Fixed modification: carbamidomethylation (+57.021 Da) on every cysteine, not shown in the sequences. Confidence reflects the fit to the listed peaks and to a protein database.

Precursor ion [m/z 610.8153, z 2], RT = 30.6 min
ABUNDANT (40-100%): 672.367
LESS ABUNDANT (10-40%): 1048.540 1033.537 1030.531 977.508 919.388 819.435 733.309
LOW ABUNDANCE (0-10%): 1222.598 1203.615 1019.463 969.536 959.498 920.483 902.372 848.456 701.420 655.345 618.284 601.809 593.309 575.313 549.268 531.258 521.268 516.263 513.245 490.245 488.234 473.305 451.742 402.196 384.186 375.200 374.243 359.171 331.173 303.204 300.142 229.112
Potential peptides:
* TAAGTFPSIAER (firm, 99%)
Modifications: none | Formula: C53H85N15O18 | Monoisotopic mass: 1219.6197 Da | Precursor mass error: -3.0 ppm | Intensity explained: 64% | Bonds covered: 7 of 11 | From protein: OAR protein (CCNA_00974, A0A0H3C6X0) | Residues: 461-472 | Species: Caulobacter vibrioides | Neutral mass: 1219.616 Da
Fragment assignments: 375.200 = y3 +AER; 575.313 = y5 +SI; 672.367 = y6 +P; 819.435 = y7 +F; 920.483 = y8 +T; 977.508 = y9 +G; 1048.540 = y10 +A; 402.196 = b5; 549.268 = b6 +F; 655.345 = y6-NH3; 451.742 = y8-H2O++; 959.498 = y9-H2O; 1030.531 = y10-H2O; 516.263 = y10-NH3++; 384.186 = b5-H2O; 531.258 = b6-H2O; 521.268 = a6; 601.809 = precursor-H2O++

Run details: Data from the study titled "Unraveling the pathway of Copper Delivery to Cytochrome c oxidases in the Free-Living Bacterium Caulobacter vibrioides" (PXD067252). Organism: Caulobacter vibrioides NA1000. Sample conditions: strain: NA1000; material: whole cells. Digestion enzyme: trypsin. The instrument in this experiment was timsTOF Pro.